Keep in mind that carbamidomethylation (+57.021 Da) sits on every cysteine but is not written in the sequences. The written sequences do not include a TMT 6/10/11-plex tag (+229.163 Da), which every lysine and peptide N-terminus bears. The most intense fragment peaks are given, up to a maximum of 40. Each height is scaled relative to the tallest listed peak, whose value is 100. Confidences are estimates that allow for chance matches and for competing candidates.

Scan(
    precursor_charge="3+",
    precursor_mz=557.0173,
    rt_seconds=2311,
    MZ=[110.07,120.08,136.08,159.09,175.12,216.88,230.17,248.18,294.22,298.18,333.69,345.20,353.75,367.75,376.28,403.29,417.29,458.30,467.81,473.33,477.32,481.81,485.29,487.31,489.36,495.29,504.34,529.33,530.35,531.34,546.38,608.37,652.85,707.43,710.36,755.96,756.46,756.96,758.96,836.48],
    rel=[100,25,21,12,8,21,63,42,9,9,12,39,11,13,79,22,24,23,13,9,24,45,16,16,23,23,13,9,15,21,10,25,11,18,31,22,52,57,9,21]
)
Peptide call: KFVEVMTK
P(correct): 0.99
PTMs: only the fixed ones
Precursor error: +2.9 ppm
Observed mass: 1668.030 Da
Residues the ladder does not order: none
Annotated peaks:
y1: 376.28
intact tag: 230.17
b4²⁺: 481.81
y3: 608.37
imm(F): 120.08
y2: 477.32
b3²⁺: 417.29
y5: 836.48
b5²⁺: 531.34
y4: 707.43
b2²⁺: 367.75
b1²⁺: 294.22

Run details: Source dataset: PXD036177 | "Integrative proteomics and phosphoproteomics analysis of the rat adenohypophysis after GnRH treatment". The specimen is from Rattus norvegicus. Adenohypophysis lysed in 8 M urea, reduced, alkylated, trypsin digested, TMT labelled, high-pH reverse-phase fractionated, IMAC phosphopeptide enrichment; EASY-nLC 1200 nanoLC coupled to Q Exactive HF-X, DDA, MaxQuant. Sample conditions: material: adenohypophysis; multiplexed conditions: negative control and GnRH (gonadorelin) treated. The proteins had been digested by trypsin. Fragmentation was done with HCD.